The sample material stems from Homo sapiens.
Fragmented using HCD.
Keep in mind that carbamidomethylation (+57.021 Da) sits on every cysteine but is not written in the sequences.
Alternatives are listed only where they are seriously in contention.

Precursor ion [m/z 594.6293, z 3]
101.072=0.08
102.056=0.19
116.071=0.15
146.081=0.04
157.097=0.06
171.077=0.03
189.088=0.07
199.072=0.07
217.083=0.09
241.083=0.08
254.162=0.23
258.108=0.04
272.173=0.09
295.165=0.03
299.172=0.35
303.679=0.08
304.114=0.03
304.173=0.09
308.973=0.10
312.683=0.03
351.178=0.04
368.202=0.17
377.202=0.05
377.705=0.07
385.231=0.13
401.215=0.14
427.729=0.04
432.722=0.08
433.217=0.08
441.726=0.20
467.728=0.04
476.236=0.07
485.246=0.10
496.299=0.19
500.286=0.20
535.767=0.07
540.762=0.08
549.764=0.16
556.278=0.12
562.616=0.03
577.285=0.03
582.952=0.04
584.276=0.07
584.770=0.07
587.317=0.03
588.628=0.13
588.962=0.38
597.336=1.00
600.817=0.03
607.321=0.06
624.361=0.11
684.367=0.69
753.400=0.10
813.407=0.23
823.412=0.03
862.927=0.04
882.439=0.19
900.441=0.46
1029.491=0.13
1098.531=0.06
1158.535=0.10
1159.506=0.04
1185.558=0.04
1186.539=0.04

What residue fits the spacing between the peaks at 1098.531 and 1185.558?
The separation is 87.027, consistent with serine (S) at residue mass 87.032.

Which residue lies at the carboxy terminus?
Proline [P].

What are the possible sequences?
#1 RPNKQEESESPVERP, fairly high, 90%

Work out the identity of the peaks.
101.07 is imm(Q), 102.06 is imm(E), 116.07 is y1, 189.09 is ES-28 internal, 199.07 is ES-18 internal, 217.08 is ES internal, 254.16 is b2, 258.11 is QE internal, 272.17 is y2, 299.17 is y5^2, 303.68 is b5-18^2, 304.11 is SES internal, 304.17 is b5-17^2, 312.68 is b5^2, 351.18 is b3-17, 368.20 is b3, 377.20 is b6^2, 401.22 is y3, 432.72 is b7-18^2, 433.22 is b7-17^2, 441.73 is b7^2, 476.24 is b8-18^2, 485.25 is b8^2, 496.30 is b4, 500.29 is y4, 540.76 is b9-18^2, 549.76 is b9^2, 584.28 is b10-18^2, 584.77 is b10-17^2, 588.63 is precursor-18^3, 588.96 is precursor-17^3, 597.34 is y5, 607.32 is b5-17, 624.36 is b5, 684.37 is y6, 753.40 is b6, 813.41 is y7, 882.44 is b7, 900.44 is y8, 1029.49 is y9, 1098.53 is b9, 1158.54 is y10, 1185.56 is b10

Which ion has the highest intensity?
That peak, m/z 597.336, is y5: the last 5 residues (PVERP), charge 1+.

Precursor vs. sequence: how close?
Calculated m/z 594.6307 implies an error of -2.4 ppm.